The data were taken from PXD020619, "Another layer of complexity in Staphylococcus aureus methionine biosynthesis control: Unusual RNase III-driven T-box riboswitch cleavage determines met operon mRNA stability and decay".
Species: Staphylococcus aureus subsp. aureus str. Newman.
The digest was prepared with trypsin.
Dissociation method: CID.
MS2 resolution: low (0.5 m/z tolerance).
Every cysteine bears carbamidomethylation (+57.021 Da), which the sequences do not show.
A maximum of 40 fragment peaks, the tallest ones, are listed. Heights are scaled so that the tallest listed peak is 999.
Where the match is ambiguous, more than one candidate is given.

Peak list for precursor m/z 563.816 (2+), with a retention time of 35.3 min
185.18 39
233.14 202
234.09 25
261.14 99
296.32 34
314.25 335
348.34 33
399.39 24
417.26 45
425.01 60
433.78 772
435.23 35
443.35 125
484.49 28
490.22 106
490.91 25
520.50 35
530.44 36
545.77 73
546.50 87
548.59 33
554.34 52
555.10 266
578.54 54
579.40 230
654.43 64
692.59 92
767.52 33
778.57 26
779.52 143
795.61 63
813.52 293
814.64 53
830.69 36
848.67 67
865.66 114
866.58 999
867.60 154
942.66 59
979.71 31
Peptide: FISSIK(+8)EER(+10) - almost certain, 99%
Modifications: a heavy SILAC label on K6 and a heavy SILAC label on R9 | Molecular formula: C37[13C]12H81N7[15N]6O16 | Monoisotopic mass: 1125.6149 Da | Intensity explained: 85% | Cleavages seen: 8 of 8 | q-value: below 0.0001 | Observed mass: 1125.617 Da
What each peak is: 185.18 is y1; 233.14 is a2; 261.14 is b2; 296.32 is y2-18; 314.25 is y2; 348.34 is b3; 417.26 is b4-18; 433.78 is y7(2+); 435.23 is b4; 443.35 is y3; 490.22 is y8(2+); 530.44 is b5-18; 555.10 is precursor-18(2+); 579.40 is y4; 692.59 is y5; 779.52 is y6; 795.61 is b7-18; 813.52 is b7; 814.64 is b7 iso1; 848.67 is y7-18; 866.58 is y7; 867.60 is y7 iso1; 942.66 is b8; 979.71 is y8